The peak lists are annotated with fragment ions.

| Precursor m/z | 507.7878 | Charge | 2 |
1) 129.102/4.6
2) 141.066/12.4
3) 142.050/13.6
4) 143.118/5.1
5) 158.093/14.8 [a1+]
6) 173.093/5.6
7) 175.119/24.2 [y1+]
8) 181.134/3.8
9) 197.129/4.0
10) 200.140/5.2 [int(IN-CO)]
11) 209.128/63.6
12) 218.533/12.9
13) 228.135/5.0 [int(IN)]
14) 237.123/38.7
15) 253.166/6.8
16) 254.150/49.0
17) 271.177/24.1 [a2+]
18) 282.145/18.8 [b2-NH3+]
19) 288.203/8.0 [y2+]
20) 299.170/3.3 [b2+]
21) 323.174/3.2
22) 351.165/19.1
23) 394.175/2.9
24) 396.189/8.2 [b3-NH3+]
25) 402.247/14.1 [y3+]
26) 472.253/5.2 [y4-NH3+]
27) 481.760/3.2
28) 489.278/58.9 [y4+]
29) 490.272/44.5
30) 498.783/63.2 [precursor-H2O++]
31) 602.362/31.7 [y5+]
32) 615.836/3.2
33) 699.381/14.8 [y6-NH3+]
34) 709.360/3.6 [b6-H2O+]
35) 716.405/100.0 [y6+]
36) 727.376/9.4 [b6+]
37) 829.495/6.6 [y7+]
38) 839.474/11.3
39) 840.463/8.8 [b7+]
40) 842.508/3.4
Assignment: (cam)-QINLSNIR (85%)
Formula: C42H75N15O14 | Calculated monoisotopic mass: 1013.5618 Da | Precursor error: -0.7 ppm | Matched intensity: 58% | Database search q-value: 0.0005 | Precursor neutral mass: 1013.561 Da

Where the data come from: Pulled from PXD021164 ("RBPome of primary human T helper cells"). The sample was sourced from Homo sapiens. Recorded for this sample: material: CD4+ T helper cells (TH0 culture); treatment: UV crosslinking; extract: oligo-dT RNA interactome capture eluate, RNase treated. The peptides come from proteins digested with trypsin. Fragment spectra were generated by HCD and measured on Q Exactive HF.